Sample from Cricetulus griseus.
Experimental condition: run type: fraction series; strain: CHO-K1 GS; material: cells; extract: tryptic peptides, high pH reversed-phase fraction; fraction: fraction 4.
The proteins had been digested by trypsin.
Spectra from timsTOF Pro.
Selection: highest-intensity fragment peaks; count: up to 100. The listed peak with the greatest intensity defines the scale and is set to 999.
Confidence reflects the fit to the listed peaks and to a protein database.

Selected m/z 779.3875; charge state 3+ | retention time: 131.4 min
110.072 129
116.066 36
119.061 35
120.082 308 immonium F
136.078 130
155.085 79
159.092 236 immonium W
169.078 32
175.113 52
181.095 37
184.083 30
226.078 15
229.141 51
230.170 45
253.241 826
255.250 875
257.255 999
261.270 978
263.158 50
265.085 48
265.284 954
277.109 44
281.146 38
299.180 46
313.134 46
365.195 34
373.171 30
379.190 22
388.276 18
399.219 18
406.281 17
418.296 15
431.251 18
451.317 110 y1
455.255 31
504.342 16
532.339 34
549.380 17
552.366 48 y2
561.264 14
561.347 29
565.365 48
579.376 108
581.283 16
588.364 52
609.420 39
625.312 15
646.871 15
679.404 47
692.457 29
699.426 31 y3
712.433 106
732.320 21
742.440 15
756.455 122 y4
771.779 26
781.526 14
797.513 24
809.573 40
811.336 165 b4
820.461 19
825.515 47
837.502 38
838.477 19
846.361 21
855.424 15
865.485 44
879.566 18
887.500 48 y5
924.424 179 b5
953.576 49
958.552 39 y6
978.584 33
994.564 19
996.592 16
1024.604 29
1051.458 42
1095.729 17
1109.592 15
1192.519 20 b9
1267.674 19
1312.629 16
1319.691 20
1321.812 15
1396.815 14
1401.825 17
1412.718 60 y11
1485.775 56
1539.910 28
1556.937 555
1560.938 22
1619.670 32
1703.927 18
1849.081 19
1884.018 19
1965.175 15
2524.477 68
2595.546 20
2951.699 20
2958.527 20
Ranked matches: {"[+304.2071]-AC[+57.0215]C[+57.0215]DIPGGGWAMGFTK[+304.2071]": "fairly high, 90%"}
Modifications: a TMTpro tag on the N-terminus, carbamidomethylation on C2, carbamidomethylation on C3 and a TMTpro tag on K16; Calculated mass: 2335.1409 Da; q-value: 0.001; Measured neutral mass: 2335.141 Da